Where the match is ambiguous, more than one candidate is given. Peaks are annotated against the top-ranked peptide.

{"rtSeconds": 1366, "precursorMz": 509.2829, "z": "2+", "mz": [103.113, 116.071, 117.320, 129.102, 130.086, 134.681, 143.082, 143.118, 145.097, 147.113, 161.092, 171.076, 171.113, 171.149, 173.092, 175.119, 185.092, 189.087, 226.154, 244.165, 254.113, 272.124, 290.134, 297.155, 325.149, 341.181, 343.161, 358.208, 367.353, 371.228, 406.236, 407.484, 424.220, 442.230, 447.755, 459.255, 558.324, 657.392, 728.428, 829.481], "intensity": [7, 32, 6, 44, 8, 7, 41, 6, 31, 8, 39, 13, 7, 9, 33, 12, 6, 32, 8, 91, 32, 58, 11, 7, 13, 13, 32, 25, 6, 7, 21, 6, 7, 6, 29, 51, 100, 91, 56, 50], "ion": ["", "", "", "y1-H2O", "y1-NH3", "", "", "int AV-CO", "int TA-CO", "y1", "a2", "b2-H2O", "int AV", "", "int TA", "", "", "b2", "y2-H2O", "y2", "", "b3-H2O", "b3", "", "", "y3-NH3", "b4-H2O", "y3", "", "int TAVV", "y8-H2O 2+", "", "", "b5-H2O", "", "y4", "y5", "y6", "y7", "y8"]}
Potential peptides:
1. STTAVVTNPK [99%]
Modifications: none | Theoretical neutral mass: 1016.5502 Da | Precursor mass error: +1.0 ppm | Share of listed intensity explained: 79% | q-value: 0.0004 | Neutral mass: 1016.551 Da | Order not fixed by the main ion series: S1-T2

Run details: Species: Homo sapiens. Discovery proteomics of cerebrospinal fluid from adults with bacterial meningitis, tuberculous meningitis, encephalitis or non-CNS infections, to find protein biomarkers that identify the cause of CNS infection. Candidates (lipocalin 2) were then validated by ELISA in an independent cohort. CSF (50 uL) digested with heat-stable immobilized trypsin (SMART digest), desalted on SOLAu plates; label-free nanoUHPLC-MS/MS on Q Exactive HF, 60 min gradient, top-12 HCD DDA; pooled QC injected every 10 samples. Sample conditions: material: cerebrospinal fluid. Digestion was done with trypsin. The instrument used was Q Exactive HF.